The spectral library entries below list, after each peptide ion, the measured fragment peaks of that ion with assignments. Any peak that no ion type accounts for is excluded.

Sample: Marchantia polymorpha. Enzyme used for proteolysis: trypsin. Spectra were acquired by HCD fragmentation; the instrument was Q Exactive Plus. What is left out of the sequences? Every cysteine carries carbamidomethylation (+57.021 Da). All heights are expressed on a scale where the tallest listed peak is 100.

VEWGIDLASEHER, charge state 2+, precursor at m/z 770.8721
110.071 | 18 [imm. H]
159.091 | 78 [imm. W]
175.119 | 37 [y1]
201.122 | 30 [a2]
229.117 | 37 [b2]
244.109 | 20 [internal WG]
472.216 | 46 [b4]
563.780 | 14 [y10^2]
648.305 | 28 [y11-NH3^2]
656.814 | 86 [y11^2]
657.298 | 54 [y5]
728.328 | 53 [y6]
841.417 | 36 [y7]
956.439 | 100 [y8]
1069.519 | 23 [y9]
1126.544 | 69 [y10]
1312.621 | 35 [y11]
Conf.: 0.99